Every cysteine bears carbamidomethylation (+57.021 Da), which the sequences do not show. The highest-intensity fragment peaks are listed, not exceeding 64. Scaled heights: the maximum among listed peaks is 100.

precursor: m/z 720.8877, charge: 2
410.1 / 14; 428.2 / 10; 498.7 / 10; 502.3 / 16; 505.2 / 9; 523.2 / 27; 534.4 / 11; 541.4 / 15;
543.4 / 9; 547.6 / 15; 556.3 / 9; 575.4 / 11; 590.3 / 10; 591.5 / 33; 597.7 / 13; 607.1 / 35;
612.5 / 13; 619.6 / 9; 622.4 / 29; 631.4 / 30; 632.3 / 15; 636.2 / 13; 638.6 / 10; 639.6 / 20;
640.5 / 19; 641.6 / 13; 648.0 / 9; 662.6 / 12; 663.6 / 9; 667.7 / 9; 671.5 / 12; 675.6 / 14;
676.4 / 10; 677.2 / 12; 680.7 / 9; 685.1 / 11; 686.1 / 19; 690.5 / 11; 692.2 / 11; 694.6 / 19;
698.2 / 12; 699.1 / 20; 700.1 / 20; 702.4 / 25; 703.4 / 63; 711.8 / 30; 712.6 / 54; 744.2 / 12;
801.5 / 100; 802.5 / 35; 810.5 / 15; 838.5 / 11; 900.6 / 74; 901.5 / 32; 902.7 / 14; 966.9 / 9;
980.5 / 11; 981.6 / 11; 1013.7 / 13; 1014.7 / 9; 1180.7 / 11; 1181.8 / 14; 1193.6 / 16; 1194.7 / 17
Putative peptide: SN(+0.98)GPALVGIELQNK (98%)
PTMs: deamidation on N2
Matched intensity: 41%
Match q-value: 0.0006
Species: Bacillus subtilis
Precursor neutral mass: 1439.761 Da
Annotation:
410.1 / 14 b(5)-H2O; 428.2 / 10 b(5); 498.7 / 10 ?; 502.3 / 16 y(4); 505.2 / 9 ?; 523.2 / 27 b(6)-H2O; 534.4 / 11 ?; 541.4 / 15 b(6);
543.4 / 9 ?; 547.6 / 15 ?; 556.3 / 9 ?; 575.4 / 11 ?; 590.3 / 10 ?; 591.5 / 33 y(11)++; 597.7 / 13 ?; 607.1 / 35 ?;
612.5 / 13 ?; 619.6 / 9 ?; 622.4 / 29 b(7)-H2O; 631.4 / 30 y(5); 632.3 / 15 y(5) M+1; 636.2 / 13 ?; 638.6 / 10 ?; 639.6 / 20 ?;
640.5 / 19 ?; 641.6 / 13 ?; 648.0 / 9 ?; 662.6 / 12 ?; 663.6 / 9 ?; 667.7 / 9 ?; 671.5 / 12 ?; 675.6 / 14 ?;
676.4 / 10 ?; 677.2 / 12 ?; 680.7 / 9 ?; 685.1 / 11 ?; 686.1 / 19 ?; 690.5 / 11 ?; 692.2 / 11 ?; 694.6 / 19 ?;
698.2 / 12 ?; 699.1 / 20 ?; 700.1 / 20 ?; 702.4 / 25 ?; 703.4 / 63 ?; 711.8 / 30 ?; 712.6 / 54 ?; 744.2 / 12 ?;
801.5 / 100 y(7); 802.5 / 35 y(7) M+1; 810.5 / 15 b(9); 838.5 / 11 ?; 900.6 / 74 y(8); 901.5 / 32 y(8) M+1; 902.7 / 14 ?; 966.9 / 9 ?;
980.5 / 11 ?; 981.6 / 11 ?; 1013.7 / 13 y(9); 1014.7 / 9 y(9) M+1; 1180.7 / 11 b(12); 1181.8 / 14 y(11); 1193.6 / 16 ?; 1194.7 / 17 ?

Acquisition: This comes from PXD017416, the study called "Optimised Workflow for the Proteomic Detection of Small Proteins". Sample species: Bacillus subtilis subsp. subtilis str. 168. Experimental condition: strain: 168 trp+; material: cells (intracellular proteins); extract: Lys-C digest; method: LTQ Orbitrap Elite, CID. Fragmented by CID. Fragment tolerance: 0.5 m/z.